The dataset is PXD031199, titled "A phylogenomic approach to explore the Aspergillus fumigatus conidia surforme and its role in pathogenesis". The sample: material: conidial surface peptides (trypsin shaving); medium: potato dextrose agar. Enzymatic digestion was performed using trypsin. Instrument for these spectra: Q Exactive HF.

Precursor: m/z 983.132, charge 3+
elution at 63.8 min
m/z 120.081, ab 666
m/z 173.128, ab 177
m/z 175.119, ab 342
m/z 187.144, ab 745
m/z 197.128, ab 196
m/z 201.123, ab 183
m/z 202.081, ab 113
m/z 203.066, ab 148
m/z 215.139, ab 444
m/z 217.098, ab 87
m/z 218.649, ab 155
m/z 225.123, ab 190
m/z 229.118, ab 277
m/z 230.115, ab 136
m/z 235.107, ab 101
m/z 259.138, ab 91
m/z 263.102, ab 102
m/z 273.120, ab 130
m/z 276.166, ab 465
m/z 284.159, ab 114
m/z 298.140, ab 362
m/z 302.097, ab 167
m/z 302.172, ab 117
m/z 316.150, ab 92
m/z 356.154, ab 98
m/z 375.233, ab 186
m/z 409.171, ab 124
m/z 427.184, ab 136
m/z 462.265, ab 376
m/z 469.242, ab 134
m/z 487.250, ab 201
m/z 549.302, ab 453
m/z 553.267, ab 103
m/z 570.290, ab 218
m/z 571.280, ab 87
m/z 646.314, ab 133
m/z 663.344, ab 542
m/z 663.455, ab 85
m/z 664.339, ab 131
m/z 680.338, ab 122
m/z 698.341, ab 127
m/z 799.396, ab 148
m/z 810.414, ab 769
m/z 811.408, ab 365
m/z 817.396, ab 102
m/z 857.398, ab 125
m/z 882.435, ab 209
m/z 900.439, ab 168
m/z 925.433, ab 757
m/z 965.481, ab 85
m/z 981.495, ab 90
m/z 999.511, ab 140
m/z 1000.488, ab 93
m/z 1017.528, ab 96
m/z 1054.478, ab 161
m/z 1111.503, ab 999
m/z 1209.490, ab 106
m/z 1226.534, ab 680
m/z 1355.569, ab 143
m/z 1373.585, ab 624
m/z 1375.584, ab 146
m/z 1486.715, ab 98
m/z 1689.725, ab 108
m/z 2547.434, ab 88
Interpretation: TLSNATQTTVEIDSLFDGEDFNSSVTR [99%]
Modified residues: none | Theoretical neutral mass: 2946.3731 Da | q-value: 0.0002 | Observed mass: 2946.374 Da | Order not shown by the fragments: T1-L2, N4-A5, T6-T8, T9-V10, E11-L15
Interpreted peaks: 175.119: y1; 276.166: y2; 375.233: y3; 462.265: y4; 549.302: y5; 663.344: y6; 810.414: y7; 925.433: y8; 1054.478: y9; 1111.503: y10; 1226.534: y11; 1373.585: y12; 215.139: b2; 302.172: b3; 487.250: b5; 817.396: b8; 1017.528: b10; 259.138: y2-NH3; 646.314: y6-NH3; 1209.490: y11-NH3; 1355.569: y12-H2O; 197.128: b2-H2O; 284.159: b3-H2O; 469.242: b5-H2O; 570.290: b6-H2O; 571.280: b6-NH3; 698.341: b7-H2O; 799.396: b8-H2O; 900.439: b9-H2O; 999.511: b10-H2O; 1000.488: b10-NH3; 187.144: a2; 173.128: internal LS-CO; 201.123: internal LS; 202.081: internal SN; 203.066: internal DS; 229.118: internal VE; 230.115: internal TQ; 235.107: internal FD-CO; 263.102: internal FD; 273.120: internal SNA; 298.140: internal IDS-H2O; 302.097: internal DGE; 316.150: internal IDS; 120.081: immonium F